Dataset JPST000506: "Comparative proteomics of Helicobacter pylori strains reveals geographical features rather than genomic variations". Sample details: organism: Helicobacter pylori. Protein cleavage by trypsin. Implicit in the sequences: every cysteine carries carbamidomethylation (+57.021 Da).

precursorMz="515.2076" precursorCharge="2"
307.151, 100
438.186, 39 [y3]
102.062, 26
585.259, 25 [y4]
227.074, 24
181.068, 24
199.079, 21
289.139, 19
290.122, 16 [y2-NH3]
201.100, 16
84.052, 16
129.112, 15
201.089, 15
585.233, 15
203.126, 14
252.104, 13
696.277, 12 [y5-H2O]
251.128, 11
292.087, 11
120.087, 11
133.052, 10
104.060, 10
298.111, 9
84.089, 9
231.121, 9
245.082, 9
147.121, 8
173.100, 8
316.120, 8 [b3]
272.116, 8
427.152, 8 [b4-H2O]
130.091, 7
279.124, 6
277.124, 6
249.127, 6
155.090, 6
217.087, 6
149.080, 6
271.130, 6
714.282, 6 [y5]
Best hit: EDAEFMCK, 90%
Modified residues: only the fixed ones; Chemical formula: C42H64N10O16S2; Share of listed intensity explained: 19%; Backbone bonds with an ion: 3 of 7; Protein: Urease accessory protein UreG (ureG, Q09066); Taxon: Helicobacter pylori; Order not fixed by the main ion series: E1-A3, M6-K8